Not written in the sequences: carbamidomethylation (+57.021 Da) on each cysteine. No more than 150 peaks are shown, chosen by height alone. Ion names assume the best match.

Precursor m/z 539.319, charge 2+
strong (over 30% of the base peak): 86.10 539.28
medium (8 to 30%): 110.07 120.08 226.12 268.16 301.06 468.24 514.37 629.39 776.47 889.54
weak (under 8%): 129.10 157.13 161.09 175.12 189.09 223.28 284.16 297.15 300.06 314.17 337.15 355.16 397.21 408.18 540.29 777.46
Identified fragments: 175.12: y1 +R, 514.37: y4 +LLL, 629.39: y5 +D, 776.47: y6 +F, 889.54: y7 +L, 189.09: b2 +ST, 284.16: b3-18, 161.09: a2, 86.10: Imm-L/I, 120.08: Imm-F
Proposed peptides:
- STLFDLLLR	secure, 99%
Monoisotopic mass: 1076.6230 Da; Matched intensity: 55%; Cleavages seen: 5 of 8; Source protein: ABC efflux transporter, permease/ATP-binding protein (PP_2119, Q88L18); Order not fixed by the main ion series: S1-T2

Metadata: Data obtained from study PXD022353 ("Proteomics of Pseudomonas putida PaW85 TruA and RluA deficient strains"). The specimen is from Pseudomonas putida KT2440. Cells grown in M9 glucose + casamino acids to mid-log (OD580 ~1.0); whole-cell proteome trypsin digested; label-free LC-MS/MS on Agilent 1200 nanoLC with LTQ Orbitrap XL; MaxQuant/Perseus quantification. Protease for the digest: trypsin. Instrument = LTQ Orbitrap XL.